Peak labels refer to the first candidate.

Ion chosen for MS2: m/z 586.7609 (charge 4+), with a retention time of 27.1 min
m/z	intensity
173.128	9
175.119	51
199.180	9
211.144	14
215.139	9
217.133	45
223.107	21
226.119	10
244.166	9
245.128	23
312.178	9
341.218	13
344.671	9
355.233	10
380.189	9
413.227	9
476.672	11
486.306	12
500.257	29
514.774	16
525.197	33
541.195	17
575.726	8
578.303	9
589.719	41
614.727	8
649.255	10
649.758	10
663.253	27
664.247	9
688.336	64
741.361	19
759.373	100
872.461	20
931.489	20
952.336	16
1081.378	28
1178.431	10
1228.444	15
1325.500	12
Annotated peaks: 175.12 (y1), 312.18 (y2), 413.23 (y3), 500.26 (y4), 688.34 (y6), 344.67 (y6 2+), 759.37 (y7), 380.19 (y7 2+), 872.46 (y8), 245.13 (b2), 1325.50 (b12), 663.25 (b12 2+), 741.36 (y7-H2O), 217.13 (a2)
Ranking:
- FPPNSHGDNDDEFIATSSTHR (90%)
Mods: none | Monoisotopic mass: 2343.0152 Da | Error: -0.3 ppm | Share of listed intensity explained: 53% | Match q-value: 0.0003 | Protein's organism: Saccharomyces cerevisiae

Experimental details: The material is from Saccharomyces cerevisiae. Sample conditions: material: purified Dot1p protein (gel band). Digestion: trypsin. The instrument in this experiment was Q Exactive HF.